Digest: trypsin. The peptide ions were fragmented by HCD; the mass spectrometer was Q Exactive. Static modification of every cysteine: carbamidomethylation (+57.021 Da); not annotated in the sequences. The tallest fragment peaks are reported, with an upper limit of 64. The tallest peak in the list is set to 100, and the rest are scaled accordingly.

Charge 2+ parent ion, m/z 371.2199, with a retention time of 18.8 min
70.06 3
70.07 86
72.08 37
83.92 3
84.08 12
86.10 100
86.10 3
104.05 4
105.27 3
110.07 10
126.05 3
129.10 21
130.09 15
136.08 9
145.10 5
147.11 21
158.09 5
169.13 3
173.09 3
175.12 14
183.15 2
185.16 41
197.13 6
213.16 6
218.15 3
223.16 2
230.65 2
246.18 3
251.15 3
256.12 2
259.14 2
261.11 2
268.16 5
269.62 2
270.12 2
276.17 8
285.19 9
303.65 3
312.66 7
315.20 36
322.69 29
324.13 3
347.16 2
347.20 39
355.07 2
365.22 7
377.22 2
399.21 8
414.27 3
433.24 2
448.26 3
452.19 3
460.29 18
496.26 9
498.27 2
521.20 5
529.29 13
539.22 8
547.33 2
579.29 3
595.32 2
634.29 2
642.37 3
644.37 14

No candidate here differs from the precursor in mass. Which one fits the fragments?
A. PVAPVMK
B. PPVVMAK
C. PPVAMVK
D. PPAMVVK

It is C, PPVAMVK.

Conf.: 0.99
What each peak is: y1 147.11, y2 246.18, y3 377.22, y4 448.26, y5 547.33, y6 644.37, y6++ 322.69, b4 365.22, b5 496.26, b6 595.32, y1-H2O 129.10, y1-NH3 130.09, b3-H2O 276.17, b4-H2O 347.20, int. PV-CO 169.13, int. PV 197.13, int. PVA 268.16, int. PVAM 399.21, int. PVAMV 498.27, immonium P 70.07, immonium V 72.08, immonium K-NH3 84.08, immonium M 104.05